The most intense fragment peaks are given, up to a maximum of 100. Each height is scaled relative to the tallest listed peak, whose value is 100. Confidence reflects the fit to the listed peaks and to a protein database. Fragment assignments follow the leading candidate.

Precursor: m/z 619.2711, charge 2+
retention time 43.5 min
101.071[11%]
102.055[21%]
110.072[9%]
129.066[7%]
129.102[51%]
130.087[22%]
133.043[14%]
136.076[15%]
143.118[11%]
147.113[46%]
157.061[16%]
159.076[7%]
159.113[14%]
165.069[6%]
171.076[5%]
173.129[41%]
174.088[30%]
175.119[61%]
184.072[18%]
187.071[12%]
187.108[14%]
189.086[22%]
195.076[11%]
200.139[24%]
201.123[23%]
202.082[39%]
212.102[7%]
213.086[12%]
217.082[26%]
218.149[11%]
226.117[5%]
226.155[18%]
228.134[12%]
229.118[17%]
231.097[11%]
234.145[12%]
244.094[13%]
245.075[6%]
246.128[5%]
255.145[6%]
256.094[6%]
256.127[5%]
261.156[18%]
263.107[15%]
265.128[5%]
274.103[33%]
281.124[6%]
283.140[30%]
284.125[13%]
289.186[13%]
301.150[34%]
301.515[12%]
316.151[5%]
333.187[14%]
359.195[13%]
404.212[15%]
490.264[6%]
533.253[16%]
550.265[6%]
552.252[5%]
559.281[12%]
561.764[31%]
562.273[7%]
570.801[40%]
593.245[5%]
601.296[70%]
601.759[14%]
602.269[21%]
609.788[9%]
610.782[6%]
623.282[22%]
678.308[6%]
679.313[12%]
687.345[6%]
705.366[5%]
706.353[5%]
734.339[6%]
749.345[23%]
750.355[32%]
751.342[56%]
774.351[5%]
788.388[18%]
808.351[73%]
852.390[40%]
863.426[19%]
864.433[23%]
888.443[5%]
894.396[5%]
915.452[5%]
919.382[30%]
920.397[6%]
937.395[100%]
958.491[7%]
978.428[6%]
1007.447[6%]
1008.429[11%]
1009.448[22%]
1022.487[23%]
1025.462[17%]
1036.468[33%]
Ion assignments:
ion	m/z
y9	937.40
y8	808.35
y7	751.34
y1-H2O	129.10
y1	147.11
b2	202.08
b3	301.15
y10	1036.47
a2	174.09
y9-H2O	919.38
b3-H2O	283.14
y2-H2O	200.14
y2-NH3	201.12
y1-NH3	130.09
imm E	102.06
y6-H2O	602.27
b2-H2O	184.07
y5	533.25
y4	404.21
b3-NH3	284.13
y3	289.19
y2	218.15
internal-SVE	316.15
Possible sequences:
1. NSVEGMSEDAAK - 99%
Chemical formula: C48H80N14O22S; Calculated mass: 1236.5292 Da; Precursor error: -1.3 ppm; Bond coverage: 9 of 11; Precursor neutral mass: 1236.528 Da; Order taken from the database: N1-S2, M6-S7

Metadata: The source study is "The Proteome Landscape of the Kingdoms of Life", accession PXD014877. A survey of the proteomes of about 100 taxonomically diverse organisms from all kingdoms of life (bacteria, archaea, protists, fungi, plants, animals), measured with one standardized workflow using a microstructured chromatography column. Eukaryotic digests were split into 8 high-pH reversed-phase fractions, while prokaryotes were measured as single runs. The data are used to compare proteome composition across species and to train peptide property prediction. Experimental condition: organism: Gallus gallus; fraction: high-pH fraction 7. The proteins underwent trypsin digestion. Recorded with HCD fragmentation (instrument: Q Exactive).